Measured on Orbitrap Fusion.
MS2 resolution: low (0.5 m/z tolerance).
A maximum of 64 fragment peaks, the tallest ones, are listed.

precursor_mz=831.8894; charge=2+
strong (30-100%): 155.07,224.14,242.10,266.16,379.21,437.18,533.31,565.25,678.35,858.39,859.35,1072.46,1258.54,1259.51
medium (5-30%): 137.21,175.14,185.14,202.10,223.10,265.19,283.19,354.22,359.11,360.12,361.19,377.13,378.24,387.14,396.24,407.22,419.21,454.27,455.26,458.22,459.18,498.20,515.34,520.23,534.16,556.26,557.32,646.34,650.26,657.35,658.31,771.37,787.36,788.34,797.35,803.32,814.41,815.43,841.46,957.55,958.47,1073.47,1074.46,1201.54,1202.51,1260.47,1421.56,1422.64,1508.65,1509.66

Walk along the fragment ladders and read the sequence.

The precursor ion at m/z 831.8894 carries charge 2+, so its neutral mass is 1661.764 Da.

y ladder from the C-terminus, baseline water + proton = 19.018:
y2 283.19: +264.17 = possibly T + Y (order not shown)
y3 354.22: +71.03 = A
y4 455.26: +101.04 = T
y5 556.26: +101.00 = T
y6 657.35: +101.09 = T
y7 771.37: +114.02 = N
y8 858.39: +87.02 = S
y9 957.55: +99.16 = V
y10 1072.46: +114.91 = D
y11 1201.54: +129.08 = E
y12 1258.54: +57.00 = G
y13 1421.56: +163.02 = Y
Remaining mass between the last y ion and MH+: 241.21 = possibly K/Q + L/I (order not shown)

Sequence with mass gaps: {241.21}YGEDVSNTTTA{264.17}.

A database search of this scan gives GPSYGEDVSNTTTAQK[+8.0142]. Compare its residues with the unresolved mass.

241.21 Da is GPS, whose residues add up to 241.106.
264.17 Da is QK[+8.0142], whose residues add up to 264.168.
The whole peptide comes to 1661.762 Da, against 1661.764 measured.

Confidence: 0.99
Fragment matches: 283.19 -> y(2); 354.22 -> y(3); 455.26 -> y(4); 556.26 -> y(5); 657.35 -> y(6); 771.37 -> y(7); 858.39 -> y(8); 957.55 -> y(9); 1072.46 -> y(10); 1201.54 -> y(11); 1258.54 -> y(12); 1421.56 -> y(13); 803.32 -> y(15)(2+); 242.10 -> b(3); 265.19 -> y(2)-18; 266.16 -> y(2)-17; 437.18 -> y(4)-18; 224.14 -> b(3)-18; 387.14 -> b(4)-18; 787.36 -> b(8)-18; 377.13 -> a(4); 155.07 -> y(1) or b(2); 1508.65 -> y(14) or b(15); 658.31 -> y(6) isotope; 859.35 -> y(8) isotope; 958.47 -> y(9) isotope; 1073.47 -> y(10) isotope; 1202.51 -> y(11) isotope; 1259.51 -> y(12) isotope